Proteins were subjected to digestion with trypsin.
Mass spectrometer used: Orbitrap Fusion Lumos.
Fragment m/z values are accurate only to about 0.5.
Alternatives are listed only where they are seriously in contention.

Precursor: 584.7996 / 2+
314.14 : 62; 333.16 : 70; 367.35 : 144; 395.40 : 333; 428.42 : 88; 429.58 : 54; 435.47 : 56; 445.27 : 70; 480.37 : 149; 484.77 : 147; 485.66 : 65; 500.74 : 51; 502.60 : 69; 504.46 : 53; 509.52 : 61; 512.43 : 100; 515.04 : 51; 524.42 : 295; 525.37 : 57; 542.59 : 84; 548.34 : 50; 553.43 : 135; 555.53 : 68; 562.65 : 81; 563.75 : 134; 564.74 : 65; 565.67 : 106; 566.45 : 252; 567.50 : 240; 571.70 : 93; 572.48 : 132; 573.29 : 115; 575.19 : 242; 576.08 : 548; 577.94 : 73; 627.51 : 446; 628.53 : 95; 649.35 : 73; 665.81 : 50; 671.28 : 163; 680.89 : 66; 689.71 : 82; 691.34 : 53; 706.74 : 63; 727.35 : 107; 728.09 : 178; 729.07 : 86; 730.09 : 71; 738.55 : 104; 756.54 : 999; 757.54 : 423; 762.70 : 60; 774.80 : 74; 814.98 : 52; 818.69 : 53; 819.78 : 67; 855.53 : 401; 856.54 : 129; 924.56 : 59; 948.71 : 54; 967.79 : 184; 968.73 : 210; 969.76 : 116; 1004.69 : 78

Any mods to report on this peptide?
Nope.

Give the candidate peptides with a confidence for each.
EALVEFFEGK
ID confidence: very high
Other possibilities: none

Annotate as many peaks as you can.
{"y6": 756.54, "prec-H2O(2+)": 576.08, "y5": 627.51, "y6 iso1": 757.54, "y7": 855.53, "b4-H2O": 395.40, "b5-H2O": 524.42, "y8": 968.73, "y4": 480.37, "y7 iso1": 856.54, "y8 iso1": 969.76, "y6-H2O": 738.55, "y5 iso1": 628.53, "y7(2+)": 428.42, "b9-H2O": 1004.69, "b5-H2O iso1": 525.37, "b7-H2O": 818.69}